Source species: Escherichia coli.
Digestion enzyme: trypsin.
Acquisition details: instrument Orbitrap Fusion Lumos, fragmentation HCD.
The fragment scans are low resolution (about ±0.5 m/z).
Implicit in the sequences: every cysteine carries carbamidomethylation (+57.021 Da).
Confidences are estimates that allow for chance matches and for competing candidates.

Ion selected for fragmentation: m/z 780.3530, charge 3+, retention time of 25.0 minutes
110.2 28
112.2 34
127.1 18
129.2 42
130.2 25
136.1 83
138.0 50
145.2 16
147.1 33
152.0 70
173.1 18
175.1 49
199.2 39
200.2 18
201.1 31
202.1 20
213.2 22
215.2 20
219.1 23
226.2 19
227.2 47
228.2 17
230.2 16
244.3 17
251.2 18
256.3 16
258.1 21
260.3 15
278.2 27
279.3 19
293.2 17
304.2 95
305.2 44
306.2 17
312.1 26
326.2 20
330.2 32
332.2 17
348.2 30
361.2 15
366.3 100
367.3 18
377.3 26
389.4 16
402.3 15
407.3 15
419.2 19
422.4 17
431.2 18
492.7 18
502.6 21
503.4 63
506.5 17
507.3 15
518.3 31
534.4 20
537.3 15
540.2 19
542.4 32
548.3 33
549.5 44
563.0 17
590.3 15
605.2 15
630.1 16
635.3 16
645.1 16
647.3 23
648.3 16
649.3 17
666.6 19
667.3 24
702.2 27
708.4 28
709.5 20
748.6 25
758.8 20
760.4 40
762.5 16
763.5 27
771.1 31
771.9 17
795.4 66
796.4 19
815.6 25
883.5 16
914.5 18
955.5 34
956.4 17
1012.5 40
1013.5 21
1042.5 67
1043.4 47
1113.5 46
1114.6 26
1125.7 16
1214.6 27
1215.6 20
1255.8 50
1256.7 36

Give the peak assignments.
110.2 immonium H | 129.2 y1-H2O | 136.1 immonium Y | 147.1 y1 | 201.1 a2 | 278.2 y2 | 348.2 b3-H2O | 366.3 b3 | 367.3 b3 isotope | 377.3 y3 | 548.3 y5 | 708.4 y6 | 795.4 y7 | 796.4 y7 isotope | 883.5 b7 | 955.5 y8 | 956.4 y8 isotope | 1012.5 b8 | 1013.5 b8 isotope | 1042.5 y9 | 1043.4 y9 isotope | 1113.5 y10 | 1114.6 y10 isotope | 1125.7 b9 | 1214.6 y11 | 1215.6 y11 isotope

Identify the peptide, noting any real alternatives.
DIHPKYEEITASCSCGNVMK
Confidence in the match: high, 99%

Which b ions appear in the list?
b3, b7, b8 and b9.

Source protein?
Large ribosomal subunit protein bL31 (rpmE, P0A7N0), residues 4 to 23.

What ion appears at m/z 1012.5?
m/z 1012.5 is labelled b8, which refers to the first 8 residues (DIHPKYEE), charge 1+.